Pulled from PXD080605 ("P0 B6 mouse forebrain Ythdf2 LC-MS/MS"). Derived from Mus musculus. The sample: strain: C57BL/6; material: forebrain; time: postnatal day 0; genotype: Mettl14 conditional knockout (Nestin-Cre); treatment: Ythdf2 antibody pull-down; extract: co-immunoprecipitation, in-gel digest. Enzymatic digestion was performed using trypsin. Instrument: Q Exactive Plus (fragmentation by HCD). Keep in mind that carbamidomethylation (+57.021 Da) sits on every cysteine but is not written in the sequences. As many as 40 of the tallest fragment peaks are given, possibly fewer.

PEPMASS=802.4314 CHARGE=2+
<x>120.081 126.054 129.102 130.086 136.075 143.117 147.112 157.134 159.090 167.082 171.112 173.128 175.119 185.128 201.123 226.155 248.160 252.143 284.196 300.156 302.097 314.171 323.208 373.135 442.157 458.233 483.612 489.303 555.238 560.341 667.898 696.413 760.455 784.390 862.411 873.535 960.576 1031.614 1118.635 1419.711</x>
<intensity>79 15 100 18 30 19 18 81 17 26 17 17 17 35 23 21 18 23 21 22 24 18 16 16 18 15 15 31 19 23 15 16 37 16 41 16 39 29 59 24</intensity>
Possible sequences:
#1 AIDDASASISLAQLTK (prob. 0.99)
PTMs: none
Elemental formula: C68H118N18O26
Calculated mass: 1602.8465 Da
Mass error: +1.1 ppm
Share of listed intensity explained: 57%
Backbone bonds with an ion: 11 of 15
Source protein: E3 ubiquitin-protein ligase RBBP6 (Rbbp6, P97868)
Measured neutral mass: 1602.848 Da
Order not fixed by the main ion series: A1-I2, D4-A5, S10-L11, Q13-L14
Peak identities:
147.112  y1
248.160  y2
489.303  y4
560.341  y5
760.455  y7
873.535  y8
960.576  y9
1031.614  y10
1118.635  y11
1419.711  y14
185.128  b2
300.156  b3
129.102  y1-H2O
130.086  y1-NH3
555.238  b6-H2O
157.134  a2
173.128  SI-CO internal
201.123  SI internal
302.097  DDA internal